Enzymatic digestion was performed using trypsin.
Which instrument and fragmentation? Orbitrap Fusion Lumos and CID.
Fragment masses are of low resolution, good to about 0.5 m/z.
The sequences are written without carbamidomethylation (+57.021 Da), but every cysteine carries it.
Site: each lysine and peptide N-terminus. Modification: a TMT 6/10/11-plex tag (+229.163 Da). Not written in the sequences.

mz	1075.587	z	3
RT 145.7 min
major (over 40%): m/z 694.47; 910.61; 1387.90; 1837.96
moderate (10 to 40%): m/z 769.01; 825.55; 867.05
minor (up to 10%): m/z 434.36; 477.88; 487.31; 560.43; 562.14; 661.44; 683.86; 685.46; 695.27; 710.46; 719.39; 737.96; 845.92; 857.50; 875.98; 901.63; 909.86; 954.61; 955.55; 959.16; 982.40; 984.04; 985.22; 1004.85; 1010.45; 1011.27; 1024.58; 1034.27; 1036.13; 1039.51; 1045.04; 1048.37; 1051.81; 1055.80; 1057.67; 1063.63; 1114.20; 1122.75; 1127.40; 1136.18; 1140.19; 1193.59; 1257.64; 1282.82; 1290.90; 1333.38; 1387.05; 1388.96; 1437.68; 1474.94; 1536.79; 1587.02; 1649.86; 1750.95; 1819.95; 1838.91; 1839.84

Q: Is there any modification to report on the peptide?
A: No reportable modification.

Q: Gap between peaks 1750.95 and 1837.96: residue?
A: The step is 87.01; serine (S) has residue mass 87.03 and matches it.

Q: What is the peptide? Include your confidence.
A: EQPPAETPTDAAVLTSPPAPAPPVTPSK, probability 0.99

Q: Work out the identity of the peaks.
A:
y(7) 2+ 477.88
b(2) 487.31
y(3) 560.43
y(4) 661.44
y(12) 2+ 694.47
b(12) 2+ 719.39
y(13) 2+ 737.96
b(13) 2+ 769.01
b(14) 2+ 825.55
b(15)-H2O 2+ 867.05
b(15) 2+ 875.98
b(16)-H2O 2+ 910.61
y(7) 954.61
y(7) iso1 955.55
b(17)-H2O 2+ 959.16
y(9) 1122.75
y(11) 1290.90
b(25) 2+ 1333.38
y(12) 1387.90
y(12) iso1 1388.96
y(13) 1474.94
b(13) 1536.79
b(14) 1649.86
b(15) 1750.95
b(16)-H2O 1819.95
b(16) 1837.96
b(16) iso1 1838.91

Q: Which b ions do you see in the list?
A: b2, b12, b13, b14, b15, b16 and b25.

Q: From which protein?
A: MAP7 domain-containing protein 1 (MAP7D1, Q3KQU3), residues 561 to 588.

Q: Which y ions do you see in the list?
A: y3, y4, y7, y9, y11, y12 and y13.

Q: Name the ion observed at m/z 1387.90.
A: Peak at m/z 1387.90, assigned y(12): the last 12 residues (PPAPAPPVTPSK), charge 1+.